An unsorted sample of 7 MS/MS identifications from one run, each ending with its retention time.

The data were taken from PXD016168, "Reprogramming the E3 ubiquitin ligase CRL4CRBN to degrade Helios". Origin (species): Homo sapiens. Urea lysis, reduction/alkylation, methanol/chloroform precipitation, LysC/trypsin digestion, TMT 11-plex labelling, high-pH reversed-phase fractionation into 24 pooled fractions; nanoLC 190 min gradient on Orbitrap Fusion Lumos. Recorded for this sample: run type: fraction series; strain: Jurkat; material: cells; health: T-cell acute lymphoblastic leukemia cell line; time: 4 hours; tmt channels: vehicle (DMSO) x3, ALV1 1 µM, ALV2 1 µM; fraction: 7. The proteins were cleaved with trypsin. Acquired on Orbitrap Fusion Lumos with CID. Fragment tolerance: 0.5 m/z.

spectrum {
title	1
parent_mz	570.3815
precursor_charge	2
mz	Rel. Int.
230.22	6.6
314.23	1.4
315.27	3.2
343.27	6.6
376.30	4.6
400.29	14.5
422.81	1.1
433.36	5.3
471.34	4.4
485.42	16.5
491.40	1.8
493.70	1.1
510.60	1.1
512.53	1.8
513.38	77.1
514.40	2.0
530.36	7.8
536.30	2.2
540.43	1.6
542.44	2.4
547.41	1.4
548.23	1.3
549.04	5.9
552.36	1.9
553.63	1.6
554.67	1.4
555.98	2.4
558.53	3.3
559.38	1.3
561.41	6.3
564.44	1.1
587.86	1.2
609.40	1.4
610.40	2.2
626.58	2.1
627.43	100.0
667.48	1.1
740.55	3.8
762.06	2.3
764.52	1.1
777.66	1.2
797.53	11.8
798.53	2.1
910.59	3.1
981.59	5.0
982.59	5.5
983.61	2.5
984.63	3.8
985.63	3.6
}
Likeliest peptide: [TMT6plex]-LGLPPGK[TMT6plex]
Match probability: 0.99
Explained peaks: a1 = 315.27, b1 = 343.27, y1 = 376.30, b2 = 400.29, y2 = 433.36, a3 = 485.42, b3 = 513.38, b3 iso1 = 514.40, y3 = 530.36, precursor-H2O²⁺ = 561.41, y4 = 627.43, y5 = 740.55, b6 = 764.52, y6 = 797.53, y6 iso1 = 798.53
Elution time: 80.6 minutes

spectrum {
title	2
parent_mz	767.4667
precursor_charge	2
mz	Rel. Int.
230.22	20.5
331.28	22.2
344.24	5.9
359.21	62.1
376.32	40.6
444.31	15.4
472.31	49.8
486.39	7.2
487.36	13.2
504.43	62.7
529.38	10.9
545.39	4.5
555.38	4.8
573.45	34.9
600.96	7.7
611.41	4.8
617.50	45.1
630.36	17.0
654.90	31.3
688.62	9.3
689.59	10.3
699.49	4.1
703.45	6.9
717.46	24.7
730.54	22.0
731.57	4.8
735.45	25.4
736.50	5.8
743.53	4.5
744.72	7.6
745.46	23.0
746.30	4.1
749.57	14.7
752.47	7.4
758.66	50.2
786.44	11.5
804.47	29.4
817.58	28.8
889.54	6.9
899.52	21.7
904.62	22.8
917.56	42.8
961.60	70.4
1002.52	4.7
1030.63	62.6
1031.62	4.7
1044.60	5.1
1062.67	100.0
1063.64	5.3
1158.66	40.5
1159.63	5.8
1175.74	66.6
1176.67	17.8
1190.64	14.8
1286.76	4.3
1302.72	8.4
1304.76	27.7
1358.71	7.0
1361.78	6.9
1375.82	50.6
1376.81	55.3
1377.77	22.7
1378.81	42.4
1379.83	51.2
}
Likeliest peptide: [TMT6plex]-EITGSSLIQK[TMT6plex]
Match probability: 0.99
Explained peaks: a1 = 331.28, b1 = 359.21, y1 = 376.32, a2 = 444.31, b2 = 472.31, y2-H2O = 486.39, y2-NH3 = 487.36, y2 = 504.43, a3 = 545.39, b3-H2O = 555.38, b3 = 573.45, y3 = 617.50, b4 = 630.36, b5-H2O = 699.49, b5 = 717.46, y4 = 730.54, y4 iso1 = 731.57, precursor-H2O²⁺ = 758.66, b6-H2O = 786.44, b6 = 804.47, y5 = 817.58, a7 = 889.54, b7-H2O = 899.52, y6 = 904.62, b7 = 917.56, y7 = 961.60, b8 = 1030.63, b8 iso1 = 1031.62, y8-H2O = 1044.60, y8 = 1062.67, y8 iso1 = 1063.64, b9 = 1158.66, b9 iso1 = 1159.63, y9 = 1175.74, y9 iso1 = 1176.67
Elution time: 90.5 minutes

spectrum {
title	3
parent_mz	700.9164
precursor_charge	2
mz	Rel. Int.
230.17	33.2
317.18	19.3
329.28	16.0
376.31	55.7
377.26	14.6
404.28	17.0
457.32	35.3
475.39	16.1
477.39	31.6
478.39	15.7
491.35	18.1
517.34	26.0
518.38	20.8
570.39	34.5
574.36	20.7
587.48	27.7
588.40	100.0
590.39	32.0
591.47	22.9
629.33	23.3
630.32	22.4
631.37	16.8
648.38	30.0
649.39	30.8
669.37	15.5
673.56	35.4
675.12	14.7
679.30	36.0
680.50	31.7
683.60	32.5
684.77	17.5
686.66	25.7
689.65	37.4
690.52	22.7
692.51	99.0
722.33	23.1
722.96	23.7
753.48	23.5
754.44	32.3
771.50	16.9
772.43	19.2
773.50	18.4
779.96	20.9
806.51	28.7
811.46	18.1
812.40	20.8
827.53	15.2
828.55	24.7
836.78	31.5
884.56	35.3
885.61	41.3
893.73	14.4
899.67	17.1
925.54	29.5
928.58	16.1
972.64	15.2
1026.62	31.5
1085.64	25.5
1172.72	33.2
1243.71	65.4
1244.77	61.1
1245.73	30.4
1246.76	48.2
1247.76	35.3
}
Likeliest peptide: [TMT6plex]-SSIMYLTK[TMT6plex]
Match probability: 0.99
Explained peaks: b1 = 317.18, y1 or a2 = 376.31, b2 = 404.28, y2 = 477.39, b3 = 517.34, y3 = 590.39, b4 = 648.38, y4 = 753.48, b5 = 811.46, y5 = 884.56
Elution time: 112.1 minutes

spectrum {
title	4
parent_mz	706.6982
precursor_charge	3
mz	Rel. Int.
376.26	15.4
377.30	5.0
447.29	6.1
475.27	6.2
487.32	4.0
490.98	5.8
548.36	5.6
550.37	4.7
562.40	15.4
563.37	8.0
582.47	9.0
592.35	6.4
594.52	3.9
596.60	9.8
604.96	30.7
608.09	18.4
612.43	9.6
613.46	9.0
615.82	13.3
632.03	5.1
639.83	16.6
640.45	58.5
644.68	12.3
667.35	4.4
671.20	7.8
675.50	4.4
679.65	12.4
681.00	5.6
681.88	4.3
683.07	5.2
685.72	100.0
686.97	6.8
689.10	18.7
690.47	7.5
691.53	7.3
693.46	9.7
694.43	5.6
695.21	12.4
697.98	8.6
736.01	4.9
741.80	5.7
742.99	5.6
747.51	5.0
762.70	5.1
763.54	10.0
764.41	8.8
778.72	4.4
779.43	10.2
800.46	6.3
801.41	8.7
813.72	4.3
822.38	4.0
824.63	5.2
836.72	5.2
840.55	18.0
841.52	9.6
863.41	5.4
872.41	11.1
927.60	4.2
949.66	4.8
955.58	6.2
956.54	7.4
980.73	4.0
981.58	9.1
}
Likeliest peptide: [TMT6plex]-RDEWM[Oxidation]TVDFMSVK[TMT6plex]
Match probability: 0.99
Explained peaks: y1 = 376.26, y1 iso1 = 377.30, y2 = 475.27, y3 = 562.40, b7²⁺ = 582.47, b3-H2O = 612.43, b8²⁺ = 639.83, y4 = 693.46, y4 iso1 = 694.43, y5 = 840.55, y5 iso1 = 841.52, b12²⁺ = 872.41, y6 = 955.58
Elution time: 139.7 minutes

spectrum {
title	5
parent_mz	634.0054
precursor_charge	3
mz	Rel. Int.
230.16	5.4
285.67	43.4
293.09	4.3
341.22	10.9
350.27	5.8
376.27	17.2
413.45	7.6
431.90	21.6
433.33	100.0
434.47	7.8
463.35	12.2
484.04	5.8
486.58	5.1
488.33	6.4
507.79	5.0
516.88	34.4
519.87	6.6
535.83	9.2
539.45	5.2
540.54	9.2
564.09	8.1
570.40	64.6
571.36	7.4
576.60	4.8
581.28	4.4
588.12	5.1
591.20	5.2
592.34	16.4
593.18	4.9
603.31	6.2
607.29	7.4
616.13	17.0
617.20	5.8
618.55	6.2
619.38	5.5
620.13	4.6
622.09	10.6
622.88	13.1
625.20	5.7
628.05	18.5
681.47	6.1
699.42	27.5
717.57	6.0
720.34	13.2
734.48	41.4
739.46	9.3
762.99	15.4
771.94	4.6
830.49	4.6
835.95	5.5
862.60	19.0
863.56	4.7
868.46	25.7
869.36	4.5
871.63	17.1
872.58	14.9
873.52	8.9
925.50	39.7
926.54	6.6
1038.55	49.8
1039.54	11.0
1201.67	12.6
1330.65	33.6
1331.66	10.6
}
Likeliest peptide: [TMT6plex]-NTFFEGLYEHGK[TMT6plex]
Match probability: 0.99
Explained peaks: y3²⁺ = 285.67, y4²⁺ = 350.27, y1 = 376.27, y5²⁺ = 431.90, y2 = 433.33, y2 iso1 = 434.47, b6²⁺ = 463.35, y6²⁺ = 488.33, y7-H2O²⁺ = 507.79, y7²⁺ = 516.88, y3 = 570.40, y3 iso1 = 571.36, y8²⁺ = 581.28, b3 = 592.34, b3 iso1 = 593.18, precursor-H2O³⁺ = 628.05, y4-H2O = 681.47, y4 = 699.42, b10²⁺ = 734.48, b4 = 739.46, b11²⁺ = 762.99, y5 = 862.60, y5 iso1 = 863.56, b5 = 868.46, b5 iso1 = 869.36, b6 = 925.50, b6 iso1 = 926.54, b7 = 1038.55, b7 iso1 = 1039.54, b8 = 1201.67, b9 = 1330.65, b9 iso1 = 1331.66
Elution time: 124.8 minutes

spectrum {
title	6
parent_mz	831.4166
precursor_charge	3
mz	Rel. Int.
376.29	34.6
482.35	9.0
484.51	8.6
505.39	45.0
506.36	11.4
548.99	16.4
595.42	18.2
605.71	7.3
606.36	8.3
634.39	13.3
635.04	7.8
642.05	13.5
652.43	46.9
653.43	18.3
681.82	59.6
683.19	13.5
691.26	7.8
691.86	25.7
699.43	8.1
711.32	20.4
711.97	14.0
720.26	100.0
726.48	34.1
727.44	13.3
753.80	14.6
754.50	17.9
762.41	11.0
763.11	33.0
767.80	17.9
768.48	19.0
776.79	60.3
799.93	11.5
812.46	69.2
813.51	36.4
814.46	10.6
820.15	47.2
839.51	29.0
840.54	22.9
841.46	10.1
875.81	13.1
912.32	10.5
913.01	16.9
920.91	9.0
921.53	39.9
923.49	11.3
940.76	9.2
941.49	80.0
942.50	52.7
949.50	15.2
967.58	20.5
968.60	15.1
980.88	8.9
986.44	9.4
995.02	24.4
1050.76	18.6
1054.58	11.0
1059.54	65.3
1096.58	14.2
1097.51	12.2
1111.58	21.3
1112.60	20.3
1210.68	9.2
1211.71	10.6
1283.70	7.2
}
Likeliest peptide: [TMT6plex]-HDIMIQENGNGLEC[Carbamidomethyl]FEK[TMT6plex]
Match probability: 0.99
Explained peaks: y1 = 376.29, b2 = 482.35, b6²⁺ = 484.51, y2 = 505.39, y2 iso1 = 506.36, b7²⁺ = 548.99, b3 = 595.42, b8²⁺ = 605.71, b9²⁺ or y3-H2O = 634.39, y9²⁺ = 642.05, y3 = 652.43, y3 iso1 = 653.43, b10²⁺ = 691.26, b11²⁺ = 720.26, b4 = 726.48, b4 iso1 = 727.44, y11-H2O²⁺ = 754.50, y11²⁺ = 763.11, b12²⁺ = 776.79, y4 = 812.46, y4 iso1 = 813.51, b5 = 839.51, b14²⁺ = 920.91, y5-H2O = 923.49, y5 = 941.49, y5 iso1 = 942.50, y14²⁺ or b6-H2O = 949.50, b6 = 967.58, b6 iso1 = 968.60, y6 = 1054.58, b7 = 1096.58, b7 iso1 = 1097.51, y7 = 1111.58, b8 = 1210.68
Elution time: 110.1 minutes

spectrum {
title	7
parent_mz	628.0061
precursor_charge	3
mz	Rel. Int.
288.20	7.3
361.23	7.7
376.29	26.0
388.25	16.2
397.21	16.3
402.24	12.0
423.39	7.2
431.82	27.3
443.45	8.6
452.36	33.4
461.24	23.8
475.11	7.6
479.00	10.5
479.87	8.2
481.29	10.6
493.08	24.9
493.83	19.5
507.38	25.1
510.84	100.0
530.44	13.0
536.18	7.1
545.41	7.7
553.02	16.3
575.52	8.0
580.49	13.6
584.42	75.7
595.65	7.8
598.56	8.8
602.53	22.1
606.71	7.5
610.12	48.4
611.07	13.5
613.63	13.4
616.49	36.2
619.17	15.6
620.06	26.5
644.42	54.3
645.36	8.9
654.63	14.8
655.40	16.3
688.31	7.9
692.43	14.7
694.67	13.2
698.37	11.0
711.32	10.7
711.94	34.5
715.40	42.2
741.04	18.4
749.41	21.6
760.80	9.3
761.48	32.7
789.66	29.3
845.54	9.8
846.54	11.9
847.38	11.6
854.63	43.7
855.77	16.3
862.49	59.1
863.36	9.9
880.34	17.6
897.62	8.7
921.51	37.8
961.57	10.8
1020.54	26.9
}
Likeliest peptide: [TMT6plex]-LDSFTQVFANQNLR
Match probability: 0.99
Explained peaks: y2 = 288.20, y3 = 402.24, y7²⁺ = 431.82, y8²⁺ = 481.29, b7²⁺ = 510.84, y4 = 530.44, b8-H2O²⁺ = 575.52, b8²⁺ = 584.42, y10²⁺ = 595.65, b9²⁺ = 620.06, y5 = 644.42, y5 iso1 = 645.36, b4 = 692.43, y6-NH3 = 698.37, y6 = 715.40, b11²⁺ = 741.04, b13²⁺ = 854.63, y7 = 862.49, y7 iso1 = 863.36, b6 = 921.51, y8 = 961.57, b7 = 1020.54
Elution time: 173.7 minutes